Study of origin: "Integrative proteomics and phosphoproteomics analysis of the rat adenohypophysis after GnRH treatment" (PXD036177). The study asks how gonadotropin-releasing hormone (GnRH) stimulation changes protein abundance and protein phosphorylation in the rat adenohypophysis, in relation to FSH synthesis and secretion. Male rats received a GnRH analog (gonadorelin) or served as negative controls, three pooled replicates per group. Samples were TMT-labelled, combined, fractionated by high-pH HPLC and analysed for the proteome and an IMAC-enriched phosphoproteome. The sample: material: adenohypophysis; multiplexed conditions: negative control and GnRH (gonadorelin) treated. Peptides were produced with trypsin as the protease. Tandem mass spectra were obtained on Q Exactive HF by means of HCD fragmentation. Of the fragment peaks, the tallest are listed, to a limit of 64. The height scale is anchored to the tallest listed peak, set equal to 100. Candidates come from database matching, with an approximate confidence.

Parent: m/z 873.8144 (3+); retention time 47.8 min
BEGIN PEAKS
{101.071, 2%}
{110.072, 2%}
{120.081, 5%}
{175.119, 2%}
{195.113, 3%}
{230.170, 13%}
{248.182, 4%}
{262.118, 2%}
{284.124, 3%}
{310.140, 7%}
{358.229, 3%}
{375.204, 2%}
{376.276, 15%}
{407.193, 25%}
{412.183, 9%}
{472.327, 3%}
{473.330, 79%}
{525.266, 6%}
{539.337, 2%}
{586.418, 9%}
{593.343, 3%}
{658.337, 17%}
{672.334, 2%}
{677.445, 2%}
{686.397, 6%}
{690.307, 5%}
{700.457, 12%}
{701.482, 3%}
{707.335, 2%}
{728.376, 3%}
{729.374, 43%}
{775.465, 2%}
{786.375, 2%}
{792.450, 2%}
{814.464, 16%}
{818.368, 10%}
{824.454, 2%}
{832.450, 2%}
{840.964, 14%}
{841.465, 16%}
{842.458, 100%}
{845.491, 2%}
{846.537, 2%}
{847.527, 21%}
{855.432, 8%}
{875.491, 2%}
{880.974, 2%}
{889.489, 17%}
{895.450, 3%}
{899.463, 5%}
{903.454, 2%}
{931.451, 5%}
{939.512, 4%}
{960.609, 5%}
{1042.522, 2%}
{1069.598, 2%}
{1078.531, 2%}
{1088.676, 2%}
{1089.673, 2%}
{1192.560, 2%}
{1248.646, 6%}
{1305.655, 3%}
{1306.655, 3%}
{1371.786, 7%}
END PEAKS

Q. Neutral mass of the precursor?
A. It comes to 2618.421 Da, via (m/z − 1.00728) × 3.

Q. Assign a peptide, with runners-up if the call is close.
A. [TMT6plex]-QGQDAIPPPDPGEQIFNLPK[TMT6plex], probability 99%

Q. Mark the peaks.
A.
* 842.458 = b6
* 473.330 = y2
* 729.374 = b5
* 407.193 = int(PPPD)
* 847.527 = y5
* 889.489 = y14^2+
* 658.337 = b4
* 841.465 = y13^2+ 13C
* 814.464 = a6
* 376.276 = y1
* 840.964 = y13^2+
* 230.170 = whole tag
* 700.457 = y4
* 412.183 = int(PGEQ)
* 586.418 = y3
* 1371.786 = y10
* 310.140 = int(PPD)
* 686.397 = y10^2+
* 1248.646 = b10
* 525.266 = int(PGEQI)
* 960.609 = y6
* 120.081 = imm(F)
* 939.512 = b7
* 284.124 = int(PGE)
* 358.229 = b1
* 195.113 = int(PP)
* 101.071 = imm(Q)
* 880.974 = y14-17^2+
* 832.450 = y13-17^2+
* 1089.673 = y7 13C
* 262.118 = int(FN)
* 824.454 = b6-18
* 375.204 = int(IFN)
* 1088.676 = y7
* 672.334 = int(PGEQIF)

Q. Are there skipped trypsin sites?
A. It has none.